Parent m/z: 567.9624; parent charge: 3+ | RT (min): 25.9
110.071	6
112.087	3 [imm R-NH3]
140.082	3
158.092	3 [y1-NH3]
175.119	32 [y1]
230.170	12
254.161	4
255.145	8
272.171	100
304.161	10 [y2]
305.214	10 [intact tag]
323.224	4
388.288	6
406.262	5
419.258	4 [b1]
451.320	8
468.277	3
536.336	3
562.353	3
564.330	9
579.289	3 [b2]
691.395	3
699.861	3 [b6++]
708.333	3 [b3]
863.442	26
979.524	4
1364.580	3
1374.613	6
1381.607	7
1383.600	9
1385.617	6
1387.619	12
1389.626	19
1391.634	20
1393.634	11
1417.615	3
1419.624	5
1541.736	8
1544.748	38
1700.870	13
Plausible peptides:
1. [TMTpro]-NC[Carbamidomethyl]EEK[TMTpro]EER, 0.90
Modifications: a TMTpro tag on the N-terminus, carbamidomethylation on C2 and a TMTpro tag on K5; Calculated monoisotopic mass: 1700.8649 Da; Error: +0.3 ppm; Matched intensity: 16%; Cleavages seen: 5 of 7; Source protein: Crooked neck-like protein 1 (Crnkl1, P63154); Location: 583-590; Neutral mass: 1700.865 Da

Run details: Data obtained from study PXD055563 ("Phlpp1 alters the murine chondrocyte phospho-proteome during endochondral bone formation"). The sample was taken from Mus musculus. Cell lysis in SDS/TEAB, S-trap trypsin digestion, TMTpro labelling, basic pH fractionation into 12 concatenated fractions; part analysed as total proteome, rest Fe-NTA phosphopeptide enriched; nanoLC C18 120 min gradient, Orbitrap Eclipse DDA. The sample: material: chondrocytes; extract: total protein (unenriched); fraction: 04. Peptides were generated by digestion with trypsin.